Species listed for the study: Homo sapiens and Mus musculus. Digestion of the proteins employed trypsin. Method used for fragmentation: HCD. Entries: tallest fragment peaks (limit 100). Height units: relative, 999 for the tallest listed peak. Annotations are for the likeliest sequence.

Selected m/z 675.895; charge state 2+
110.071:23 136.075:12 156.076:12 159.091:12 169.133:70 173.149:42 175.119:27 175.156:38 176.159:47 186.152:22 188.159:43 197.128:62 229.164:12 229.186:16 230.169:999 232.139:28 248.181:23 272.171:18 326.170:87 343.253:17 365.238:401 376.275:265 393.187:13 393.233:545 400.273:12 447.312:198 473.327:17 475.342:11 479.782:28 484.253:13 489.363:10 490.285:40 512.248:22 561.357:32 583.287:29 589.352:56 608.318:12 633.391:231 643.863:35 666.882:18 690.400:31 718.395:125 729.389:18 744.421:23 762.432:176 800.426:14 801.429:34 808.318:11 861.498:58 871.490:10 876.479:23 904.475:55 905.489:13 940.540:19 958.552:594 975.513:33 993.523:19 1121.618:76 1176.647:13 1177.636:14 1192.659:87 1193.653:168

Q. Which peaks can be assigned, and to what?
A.
376.275,y1
447.312,y2
633.391,y3
762.432,y4
861.498,y5
958.552,y6
479.782,y6++
393.233,b1
490.285,b2
589.352,b3
718.395,b4
904.475,b5
975.513,b6
744.421,y4-H2O
940.540,y6-H2O
365.238,a1
561.357,a3
690.400,a4
876.479,a5
666.882,precursor-H2O++
169.133,int(PV-CO)
197.128,int(PV)
326.170,int(PVE)
512.248,int(PVEW)
583.287,int(PVEWA)
136.075,Y immonium
159.091,W immonium
230.169,tag ion

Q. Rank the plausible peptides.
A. (tmt)-YPVEWAK(tmt) - 99%

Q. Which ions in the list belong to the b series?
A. b1, b2, b3, b4, b5 and b6.